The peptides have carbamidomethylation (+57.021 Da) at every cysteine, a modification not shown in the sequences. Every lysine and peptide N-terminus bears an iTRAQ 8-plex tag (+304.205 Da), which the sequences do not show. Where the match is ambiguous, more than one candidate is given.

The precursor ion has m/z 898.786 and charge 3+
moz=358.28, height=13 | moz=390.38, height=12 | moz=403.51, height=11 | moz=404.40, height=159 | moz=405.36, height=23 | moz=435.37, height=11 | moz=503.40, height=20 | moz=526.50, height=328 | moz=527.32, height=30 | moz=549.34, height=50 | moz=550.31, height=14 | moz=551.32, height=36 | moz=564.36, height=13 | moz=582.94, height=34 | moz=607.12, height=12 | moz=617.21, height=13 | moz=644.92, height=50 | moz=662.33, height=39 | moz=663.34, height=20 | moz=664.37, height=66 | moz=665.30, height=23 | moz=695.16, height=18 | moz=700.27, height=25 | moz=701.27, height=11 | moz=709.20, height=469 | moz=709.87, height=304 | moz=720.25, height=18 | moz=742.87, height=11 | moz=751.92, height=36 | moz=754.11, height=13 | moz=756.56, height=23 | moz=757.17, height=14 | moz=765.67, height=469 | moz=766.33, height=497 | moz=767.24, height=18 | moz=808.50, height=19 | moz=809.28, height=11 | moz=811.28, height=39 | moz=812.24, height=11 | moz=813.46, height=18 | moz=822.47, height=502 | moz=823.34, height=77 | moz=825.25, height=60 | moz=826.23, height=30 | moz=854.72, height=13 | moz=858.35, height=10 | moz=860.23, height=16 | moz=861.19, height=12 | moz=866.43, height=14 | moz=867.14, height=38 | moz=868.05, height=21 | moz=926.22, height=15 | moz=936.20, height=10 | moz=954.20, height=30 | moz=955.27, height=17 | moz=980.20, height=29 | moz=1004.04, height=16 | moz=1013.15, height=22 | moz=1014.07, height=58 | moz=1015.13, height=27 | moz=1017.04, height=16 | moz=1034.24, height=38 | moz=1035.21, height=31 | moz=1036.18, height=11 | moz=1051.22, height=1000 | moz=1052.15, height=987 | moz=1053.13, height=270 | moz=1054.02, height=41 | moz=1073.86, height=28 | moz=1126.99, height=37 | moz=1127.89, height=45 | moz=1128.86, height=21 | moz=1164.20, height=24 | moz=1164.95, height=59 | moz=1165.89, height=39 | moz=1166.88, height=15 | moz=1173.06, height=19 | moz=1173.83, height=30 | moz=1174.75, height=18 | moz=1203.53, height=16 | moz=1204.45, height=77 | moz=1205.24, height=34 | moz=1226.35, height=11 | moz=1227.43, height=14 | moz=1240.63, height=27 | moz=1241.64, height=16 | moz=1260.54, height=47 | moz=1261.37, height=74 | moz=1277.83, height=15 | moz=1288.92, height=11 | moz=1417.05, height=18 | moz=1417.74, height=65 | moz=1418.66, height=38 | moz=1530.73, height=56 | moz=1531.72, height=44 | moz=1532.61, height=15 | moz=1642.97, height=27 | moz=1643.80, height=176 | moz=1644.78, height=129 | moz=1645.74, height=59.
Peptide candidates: {"VFIM[Oxidation]DSCDELIPEYLNFIR": 0.99}
Molecular formula: C115[13C]7H188N27[15N]O36S2
Calculated monoisotopic mass: 2693.3388 Da
Backbone bonds with an ion: 8 of 18
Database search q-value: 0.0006
Observed mass: 2693.336 Da
Residues whose order the peaks leave open: M4-E9, P12-Y14, N16-R19
Ions assigned:
404.40 b1
405.36 b1 13C
526.50 y8²⁺
549.34 y4
550.31 y4 13C
551.32 b2
582.94 y9²⁺
662.33 y5
663.34 y5 13C
664.37 b3
665.30 b3 13C
709.20 b9²⁺
766.33 b10²⁺
822.47 b11²⁺
1417.74 b9
1418.66 b9 13C
1530.73 b10
1531.72 b10 13C
1643.80 b11
1644.78 b11 13C

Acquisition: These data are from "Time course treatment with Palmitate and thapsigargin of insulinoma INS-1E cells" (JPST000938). The sample analysed here came from Rattus rattus. Sample details: material: INS-1E insulinoma cells; strain: INS-1E. Enzyme: trypsin. Spectra from LTQ Orbitrap Velos, fragmentation method CID. Fragment m/z values are accurate only to about 0.5.